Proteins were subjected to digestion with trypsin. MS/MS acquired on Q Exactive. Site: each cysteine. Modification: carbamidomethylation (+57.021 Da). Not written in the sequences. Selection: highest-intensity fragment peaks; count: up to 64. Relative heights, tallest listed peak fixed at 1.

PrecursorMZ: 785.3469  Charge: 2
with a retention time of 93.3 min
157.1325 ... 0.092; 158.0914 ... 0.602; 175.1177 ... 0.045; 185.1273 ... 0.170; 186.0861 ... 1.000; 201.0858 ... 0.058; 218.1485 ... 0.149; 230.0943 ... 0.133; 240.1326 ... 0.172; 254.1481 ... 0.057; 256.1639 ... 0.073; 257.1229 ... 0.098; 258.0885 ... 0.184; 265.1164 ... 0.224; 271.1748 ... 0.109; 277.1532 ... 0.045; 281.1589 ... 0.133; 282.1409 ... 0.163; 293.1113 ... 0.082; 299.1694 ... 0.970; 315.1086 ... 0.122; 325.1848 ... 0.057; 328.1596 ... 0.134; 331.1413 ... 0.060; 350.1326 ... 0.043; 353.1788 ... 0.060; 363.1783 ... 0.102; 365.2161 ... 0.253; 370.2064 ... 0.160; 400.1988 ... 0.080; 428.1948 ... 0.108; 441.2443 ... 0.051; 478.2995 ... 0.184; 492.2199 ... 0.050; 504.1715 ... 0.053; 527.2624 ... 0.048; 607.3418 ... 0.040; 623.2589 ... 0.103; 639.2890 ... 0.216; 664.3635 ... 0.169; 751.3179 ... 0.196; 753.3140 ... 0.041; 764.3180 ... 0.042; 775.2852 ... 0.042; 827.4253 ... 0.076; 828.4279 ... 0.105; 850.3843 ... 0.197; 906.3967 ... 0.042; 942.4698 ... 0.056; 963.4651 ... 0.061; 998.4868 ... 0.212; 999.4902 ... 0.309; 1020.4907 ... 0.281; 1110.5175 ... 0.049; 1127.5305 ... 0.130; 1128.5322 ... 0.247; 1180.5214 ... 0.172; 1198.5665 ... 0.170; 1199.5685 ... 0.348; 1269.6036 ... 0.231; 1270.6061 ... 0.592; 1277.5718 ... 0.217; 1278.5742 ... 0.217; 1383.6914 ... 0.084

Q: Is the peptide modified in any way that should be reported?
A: No modifications to list.

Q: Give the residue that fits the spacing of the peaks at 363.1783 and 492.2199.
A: Taking the difference yields 129.0416, in agreement with glutamate (E), residue mass 129.0426.

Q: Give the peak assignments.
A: 175.1177 -> y1 +R, 363.1783 -> y3 +GM, 492.2199 -> y4 +E, 623.2589 -> y5 +M, 751.3179 -> y6 +Q, 850.3843 -> y7 +V, 963.4651 -> y8 +L, 1020.4907 -> y9 +G, 1180.5214 -> y10 +C, 1277.5718 -> y11 +P, 639.2890 -> y11++, 293.1113 -> b2 +YE, 158.0914 -> y1-NH3, 265.1164 -> a2, 315.1086 -> int PCG, 331.1413 -> int CGL, 428.1948 -> int PCGL, 527.2624 -> int PCGLV, 1278.5742 -> y11 13C

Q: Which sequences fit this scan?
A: YEPCGLVQMEGMR 99%

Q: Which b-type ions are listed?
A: b2.

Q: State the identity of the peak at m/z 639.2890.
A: Peak at m/z 639.2890, assigned y11++: the last 11 residues (PCGLVQMEGMR), charge 2+.

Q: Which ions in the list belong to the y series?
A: y1, y3, y4, y5, y6, y7, y8, y9, y10 and y11.